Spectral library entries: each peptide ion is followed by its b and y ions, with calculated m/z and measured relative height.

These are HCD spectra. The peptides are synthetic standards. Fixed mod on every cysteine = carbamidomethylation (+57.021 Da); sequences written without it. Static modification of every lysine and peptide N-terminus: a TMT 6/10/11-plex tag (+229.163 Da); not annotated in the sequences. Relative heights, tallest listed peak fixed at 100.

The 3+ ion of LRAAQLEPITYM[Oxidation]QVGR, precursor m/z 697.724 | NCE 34
175.119	6	y1+
232.140	4	y2+
250.181	3	b2++
321.218	3	b4++
331.209	3	y3+
343.254	2	b1+
385.248	12	b5++
441.790	17	b6++
459.267	5	y4+
506.311	100	b7++
540.779	7	y9++
554.837	32	b8++
606.303	3	y5+
611.379	16	b9++
641.430	1	b4+
661.903	14	b10++
743.435	5	b11++
769.366	4	y6+
816.953	2	b12++
870.414	10	y7+
880.982	2	b13++
882.572	3	b6+
1011.615	16	b7+
1080.551	10	y9+

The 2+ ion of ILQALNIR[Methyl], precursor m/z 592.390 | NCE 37
189.135	100	y1+
302.219	9	y2+
343.254	76	b1+
416.262	5	y3+
456.338	34	b2+
529.346	4	y4+
584.397	52	b3+
600.383	12	y5+
655.434	41	b4+
728.441	14	y6+
768.518	17	b5+
841.525	25	y7+
882.561	18	b6+
995.645	3	b7+

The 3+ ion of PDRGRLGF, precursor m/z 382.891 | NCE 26
166.086	97	y1+
223.108	55	y2+
299.679	100	b3++
353.211	83	y6++
406.240	7	b5++
442.250	62	b2+
462.782	7	b6++
491.293	24	b7++
492.293	17	y4+
549.314	83	y5+

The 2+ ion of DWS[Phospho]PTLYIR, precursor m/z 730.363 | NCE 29
175.119	22	y1+
288.203	10	y2+
345.197	32	b1+
451.266	24	y3+
531.276	7	b2+
564.350	6	y4+
762.451	100	y6+
1009.459	4	b6+
1115.529	2	y8+
1172.523	4	b7+
1285.607	3	b8+